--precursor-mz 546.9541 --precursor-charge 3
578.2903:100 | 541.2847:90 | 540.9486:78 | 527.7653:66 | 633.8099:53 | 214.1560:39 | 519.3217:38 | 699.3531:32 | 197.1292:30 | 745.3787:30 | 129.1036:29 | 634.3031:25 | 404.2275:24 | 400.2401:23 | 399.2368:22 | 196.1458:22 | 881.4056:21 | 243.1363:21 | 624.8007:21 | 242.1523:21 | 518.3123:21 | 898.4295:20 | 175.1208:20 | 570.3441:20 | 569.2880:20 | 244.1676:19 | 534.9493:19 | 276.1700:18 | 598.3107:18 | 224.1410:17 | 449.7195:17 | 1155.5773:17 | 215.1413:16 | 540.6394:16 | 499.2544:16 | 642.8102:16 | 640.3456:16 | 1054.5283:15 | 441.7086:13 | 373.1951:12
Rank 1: QLLETGVH[Oxidation]FGHQTR [90%]
Mods: oxidation on H8; Elemental formula: C71H111N23O22; Calculated monoisotopic mass: 1637.8274 Da; Bond coverage: 12 of 13; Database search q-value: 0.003; Order taken from the database: Q1-L2
Annotated peaks: {"y1": 175.1208, "a2": 214.1560, "internal LE-CO": 215.1413, "b2-H2O": 224.1410, "b2": 242.1523, "internal LE": 243.1363, "y2": 276.1700, "y6²⁺": 373.1951, "y3": 404.2275, "y7²⁺": 449.7195, "y8²⁺": 499.2544, "y9²⁺": 527.7653, "p-H2O³⁺": 540.9486, "y4": 541.2847, "y10-H2O²⁺": 569.2880, "y10²⁺": 578.2903, "y5": 598.3107, "y11-H2O²⁺": 633.8099, "y11-NH3²⁺": 634.3031, "y11²⁺": 642.8102, "y12²⁺": 699.3531, "y6": 745.3787, "y7-NH3": 881.4056, "y7": 898.4295, "y9": 1054.5283, "y10": 1155.5773}

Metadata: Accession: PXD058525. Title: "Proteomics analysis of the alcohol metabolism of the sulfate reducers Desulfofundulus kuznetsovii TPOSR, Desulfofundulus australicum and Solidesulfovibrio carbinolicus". The peptides come from proteins digested with trypsin. Fragment spectra were generated by HCD and measured on Orbitrap Exploris 480.